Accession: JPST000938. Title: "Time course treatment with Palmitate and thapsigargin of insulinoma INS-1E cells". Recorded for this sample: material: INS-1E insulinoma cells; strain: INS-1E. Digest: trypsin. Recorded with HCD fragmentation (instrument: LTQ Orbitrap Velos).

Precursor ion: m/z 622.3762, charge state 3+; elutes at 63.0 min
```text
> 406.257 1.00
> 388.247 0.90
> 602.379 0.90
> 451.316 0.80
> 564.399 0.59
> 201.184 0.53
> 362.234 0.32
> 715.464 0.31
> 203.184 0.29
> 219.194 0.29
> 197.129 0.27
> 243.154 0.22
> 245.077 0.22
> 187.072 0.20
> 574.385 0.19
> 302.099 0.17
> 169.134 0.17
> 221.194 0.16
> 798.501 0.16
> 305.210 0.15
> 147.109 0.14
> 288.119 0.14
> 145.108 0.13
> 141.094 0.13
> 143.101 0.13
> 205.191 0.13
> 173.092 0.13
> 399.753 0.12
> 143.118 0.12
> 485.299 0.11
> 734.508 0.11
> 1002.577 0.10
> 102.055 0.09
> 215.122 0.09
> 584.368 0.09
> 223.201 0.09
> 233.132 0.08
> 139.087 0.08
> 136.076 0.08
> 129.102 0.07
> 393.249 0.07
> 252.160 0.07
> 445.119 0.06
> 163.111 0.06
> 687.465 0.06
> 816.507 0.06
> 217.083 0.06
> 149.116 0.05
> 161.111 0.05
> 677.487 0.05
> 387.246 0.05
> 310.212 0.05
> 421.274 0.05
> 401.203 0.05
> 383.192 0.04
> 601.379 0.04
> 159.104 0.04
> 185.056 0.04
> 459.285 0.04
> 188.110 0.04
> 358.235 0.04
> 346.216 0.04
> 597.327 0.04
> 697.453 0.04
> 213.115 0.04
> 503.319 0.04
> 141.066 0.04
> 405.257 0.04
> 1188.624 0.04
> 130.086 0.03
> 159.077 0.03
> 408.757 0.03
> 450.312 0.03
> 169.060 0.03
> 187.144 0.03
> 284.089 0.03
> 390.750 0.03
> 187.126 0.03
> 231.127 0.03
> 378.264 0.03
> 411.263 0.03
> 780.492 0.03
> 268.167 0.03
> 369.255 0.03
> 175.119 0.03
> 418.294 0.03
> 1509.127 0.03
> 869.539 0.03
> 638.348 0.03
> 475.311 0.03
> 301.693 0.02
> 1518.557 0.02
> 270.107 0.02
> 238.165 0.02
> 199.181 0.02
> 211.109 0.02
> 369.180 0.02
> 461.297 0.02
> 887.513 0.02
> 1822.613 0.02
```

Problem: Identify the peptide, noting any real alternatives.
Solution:
1) (+304.21)-TPVLTADEGILK(+304.21), 99%

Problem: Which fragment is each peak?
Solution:
102.055 imm E
270.107 TAD-18 internal
284.089 DEG-18 internal
288.119 TAD internal
302.099 DEG internal
305.210 intact tag
310.212 PVL internal
378.264 a1
401.203 LTAD internal
406.257 b1
411.263 PVLT internal
451.316 y1
475.311 a2
485.299 b2-18
503.319 b2
564.399 y2
574.385 a3
584.368 b3-18
597.327 PVLTAD internal
602.379 b3
677.487 y3
687.465 a4
697.453 b4-18
715.464 b4
734.508 y4
798.501 b5-18
816.507 b5
869.539 b6-18
1002.577 b7
1188.624 b9

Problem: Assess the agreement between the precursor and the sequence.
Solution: m/z calculated: 622.3783. Resulting error: -3.4 ppm.